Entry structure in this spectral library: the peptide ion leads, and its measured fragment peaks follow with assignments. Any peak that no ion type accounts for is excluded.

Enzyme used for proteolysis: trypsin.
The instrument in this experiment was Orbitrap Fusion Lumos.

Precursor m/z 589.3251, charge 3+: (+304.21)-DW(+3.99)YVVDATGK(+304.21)
136.075 20 Y immonium
305.214 20 intact tag
420.242 15 b1
451.319 59 y1
508.341 68 y2
609.386 42 y3
610.315 25 b2
680.424 28 y4
745.384 19 a3
773.378 100 b3
795.452 25 y5
844.457 10 a4
872.445 46 b4
Estimated confidence: probable, 90%

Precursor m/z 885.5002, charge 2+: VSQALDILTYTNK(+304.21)
287.134 35 int(SQA)
297.156 27 b3-H2O
305.215 38 intact tag
315.167 28 b3
386.203 46 b4
413.240 17 int(ALDI)
428.213 25 int(QALD)
451.320 83 y1
565.362 56 y2
614.313 37 b6
666.412 81 y3
829.467 83 y4
930.518 100 y5
1043.603 87 y6
1271.718 22 y8
Estimated confidence: confident, 99%

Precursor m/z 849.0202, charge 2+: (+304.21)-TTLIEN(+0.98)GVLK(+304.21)
305.213 16 intact tag
378.266 3 a1
406.261 29 b1
451.319 52 y1
489.298 3 b2-H2O
507.308 28 b2
564.402 32 y2
592.397 14 a3
602.381 7 b3-H2O
620.392 55 b3
663.471 8 y3
720.492 100 y4
733.476 47 b4
834.524 5 a5
835.518 44 y5
840.015 16 precursor-H2O^2+
862.518 34 b5
946.550 9 y6-H2O
959.529 3 b6-H2O
964.561 32 y6
977.545 65 b6
1034.564 16 b7
1077.640 15 y7
1133.631 20 b8
1190.734 7 y8
1246.714 15 b9
1291.778 12 y9
Estimated confidence: confident, 99%

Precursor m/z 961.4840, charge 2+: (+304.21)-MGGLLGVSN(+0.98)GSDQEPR
255.145 12 y2-NH3
272.171 51 y2
305.214 8 intact tag
401.216 3 y3
408.259 8 a1
436.254 28 b1
493.276 6 b2
511.260 5 y4-H2O
529.272 60 y4
550.297 14 b3
635.387 11 a4
644.301 3 y5
663.380 24 b4
748.466 4 a5
776.466 23 b5
788.353 100 y7
833.487 18 b6
885.372 3 y8-H2O
903.382 8 y8
904.564 4 a7
932.556 16 b7
952.480 15 precursor-H2O^2+
990.415 13 y9
1019.588 5 b8
1089.481 3 y10
1134.616 23 b9
1146.502 19 y11
1259.585 8 y12
1372.666 4 y13
1393.697 16 b12
1429.694 6 y14
1486.713 25 y15
1521.743 4 b13
1650.794 6 b14
Estimated confidence: confident, 99%